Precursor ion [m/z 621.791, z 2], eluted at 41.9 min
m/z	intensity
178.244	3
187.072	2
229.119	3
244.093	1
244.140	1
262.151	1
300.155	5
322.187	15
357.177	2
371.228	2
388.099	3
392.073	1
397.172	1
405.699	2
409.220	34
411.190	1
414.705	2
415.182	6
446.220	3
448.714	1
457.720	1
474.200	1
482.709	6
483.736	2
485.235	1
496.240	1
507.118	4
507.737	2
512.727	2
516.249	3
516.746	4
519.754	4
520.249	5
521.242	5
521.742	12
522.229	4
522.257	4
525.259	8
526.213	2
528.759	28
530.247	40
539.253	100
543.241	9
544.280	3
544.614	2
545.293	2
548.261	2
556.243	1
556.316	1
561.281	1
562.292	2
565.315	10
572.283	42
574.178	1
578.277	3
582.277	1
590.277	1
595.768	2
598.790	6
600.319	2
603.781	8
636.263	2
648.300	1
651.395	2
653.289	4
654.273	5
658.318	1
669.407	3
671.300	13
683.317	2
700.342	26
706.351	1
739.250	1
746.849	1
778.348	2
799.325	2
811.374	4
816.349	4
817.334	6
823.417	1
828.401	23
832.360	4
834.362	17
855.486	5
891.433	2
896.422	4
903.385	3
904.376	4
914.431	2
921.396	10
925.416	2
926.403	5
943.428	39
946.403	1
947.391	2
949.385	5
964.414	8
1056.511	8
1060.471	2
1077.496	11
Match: GEIDQQYSRF
Estimated probability: 0.99
Mods: none | Chemical formula: C54H79N15O19 | Theoretical neutral mass: 1241.5677 Da | Intensity explained: 74% | Cleavages seen: 8 of 9 | Precursor neutral mass: 1241.567 Da
Assignments: 187.072 (b2), 229.119 (internal-ID), 244.093 (internal-DQ), 244.140 (internal-SR), 300.155 (b3), 322.187 (y2), 357.177 (internal-IDQ), 397.172 (b4-H2O), 405.699 (y6-H2O^2), 409.220 (y3), 414.705 (y6^2), 415.182 (b4), 485.235 (internal-IDQQ), 519.754 (y8-H2O^2), 520.249 (y8-NH3^2), 526.213 (b5-NH3), 528.759 (y8^2), 530.247 (b9-H2O^2), 539.253 (b9^2), 543.241 (b5), 572.283 (y4), 653.289 (b6-H2O), 654.273 (b6-NH3), 671.300 (b6), 683.317 (y5-NH3), 700.342 (y5), 811.374 (y6-NH3), 816.349 (b7-H2O), 817.334 (b7-NH3), 828.401 (y6), 834.362 (b7), 903.385 (b8-H2O), 904.376 (b8-NH3), 921.396 (b8), 925.416 (y7-H2O), 926.403 (y7-NH3), 943.428 (y7), 1056.511 (y8), 1060.471 (b9-NH3), 1077.496 (b9)

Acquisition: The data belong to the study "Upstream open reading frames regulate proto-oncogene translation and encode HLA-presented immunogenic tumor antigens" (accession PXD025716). organism=Homo sapiens. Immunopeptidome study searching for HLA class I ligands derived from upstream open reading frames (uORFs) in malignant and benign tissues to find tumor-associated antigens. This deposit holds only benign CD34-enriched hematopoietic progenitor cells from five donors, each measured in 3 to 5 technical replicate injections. Take into account that no protease digestion was applied to these peptides. The technique used to fragment the peptides was CID.